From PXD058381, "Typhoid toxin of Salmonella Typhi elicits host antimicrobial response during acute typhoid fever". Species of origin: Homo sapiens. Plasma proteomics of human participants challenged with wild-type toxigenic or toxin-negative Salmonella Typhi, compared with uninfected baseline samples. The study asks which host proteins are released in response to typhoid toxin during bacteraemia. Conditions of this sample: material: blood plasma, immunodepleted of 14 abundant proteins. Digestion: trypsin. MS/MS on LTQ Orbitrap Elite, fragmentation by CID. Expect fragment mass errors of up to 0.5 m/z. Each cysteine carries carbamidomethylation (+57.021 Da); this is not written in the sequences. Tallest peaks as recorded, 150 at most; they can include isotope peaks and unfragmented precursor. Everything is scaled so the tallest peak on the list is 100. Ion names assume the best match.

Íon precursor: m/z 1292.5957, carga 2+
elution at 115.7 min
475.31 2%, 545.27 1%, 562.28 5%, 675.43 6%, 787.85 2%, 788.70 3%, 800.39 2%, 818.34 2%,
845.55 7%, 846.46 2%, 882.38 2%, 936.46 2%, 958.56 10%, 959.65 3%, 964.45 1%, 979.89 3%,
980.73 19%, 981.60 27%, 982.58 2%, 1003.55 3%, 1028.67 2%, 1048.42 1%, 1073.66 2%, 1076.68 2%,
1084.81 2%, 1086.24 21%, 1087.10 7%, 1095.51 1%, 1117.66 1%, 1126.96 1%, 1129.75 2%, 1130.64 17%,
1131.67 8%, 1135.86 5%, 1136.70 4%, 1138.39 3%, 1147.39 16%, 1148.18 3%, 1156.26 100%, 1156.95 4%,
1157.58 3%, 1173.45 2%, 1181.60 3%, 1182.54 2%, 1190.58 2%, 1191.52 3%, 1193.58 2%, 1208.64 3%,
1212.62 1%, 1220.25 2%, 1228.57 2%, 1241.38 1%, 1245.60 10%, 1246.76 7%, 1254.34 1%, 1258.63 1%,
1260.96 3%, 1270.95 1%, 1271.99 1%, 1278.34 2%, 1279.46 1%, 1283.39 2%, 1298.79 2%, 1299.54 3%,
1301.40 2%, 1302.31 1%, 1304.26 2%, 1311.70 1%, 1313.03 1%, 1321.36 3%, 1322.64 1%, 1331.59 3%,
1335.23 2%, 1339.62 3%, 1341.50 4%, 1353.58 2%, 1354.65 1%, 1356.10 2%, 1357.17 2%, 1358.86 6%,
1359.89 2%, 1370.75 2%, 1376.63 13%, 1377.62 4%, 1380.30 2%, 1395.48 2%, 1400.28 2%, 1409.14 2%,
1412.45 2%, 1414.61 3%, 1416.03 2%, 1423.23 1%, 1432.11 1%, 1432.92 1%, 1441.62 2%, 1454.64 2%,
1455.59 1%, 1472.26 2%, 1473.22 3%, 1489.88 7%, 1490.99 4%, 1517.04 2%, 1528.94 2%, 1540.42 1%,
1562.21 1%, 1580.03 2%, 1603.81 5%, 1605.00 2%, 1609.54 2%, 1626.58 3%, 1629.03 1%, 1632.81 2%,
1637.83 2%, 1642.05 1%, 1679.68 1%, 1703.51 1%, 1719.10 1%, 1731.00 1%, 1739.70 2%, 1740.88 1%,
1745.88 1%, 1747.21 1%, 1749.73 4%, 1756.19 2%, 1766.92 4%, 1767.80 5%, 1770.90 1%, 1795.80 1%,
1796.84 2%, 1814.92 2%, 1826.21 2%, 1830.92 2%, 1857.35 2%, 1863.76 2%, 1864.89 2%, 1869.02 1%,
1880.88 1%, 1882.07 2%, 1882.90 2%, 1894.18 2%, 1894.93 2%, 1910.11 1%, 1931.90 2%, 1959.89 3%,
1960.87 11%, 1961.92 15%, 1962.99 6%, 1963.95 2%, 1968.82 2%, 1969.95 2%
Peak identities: 562.28 = y5 | 845.55 = y8 +GLI | 958.56 = y9 +L | 1130.64 = y11 +GD | 1245.60 = y12 +D | 1376.63 = y13 +M | 1489.88 = y14 +L | 1603.81 = y15 +N | 1766.92 = y16 +Y | 1156.26 = y22^2+ | 981.60 = b9 | 1208.64 = b11 +NL | 1339.62 = b12 +M | 1454.64 = b13 +D | 1626.58 = b15 +GD | 1796.84 = b17 +LG | 1228.57 = y12-NH3 | 1191.52 = b11-NH3 | 846.46 = y8 iso1 | 959.65 = y9 iso1 | 982.58 = b9 iso1 | 1131.67 = y11 iso1 | 1246.76 = y12 iso1 | 1377.62 = y13 iso1 | 1455.59 = b13 iso1 | 1490.99 = y14 iso1 | 1605.00 = y15 iso1 | 1767.80 = y16 iso1
Putative IDs:
#1 CLPGTSSDYNLMDGDLGLISGWGR, 99%
Modifications: only the fixed ones | Monoisotopic mass: 2583.1734 Da | Mass error: +1.3 ppm | Matched intensity: 45% | Cleavages seen: 11 of 23 | Neutral mass: 2583.177 Da | Residues whose order the peaks leave open: C1-L2, P3-D8, G14-D15, S20-R24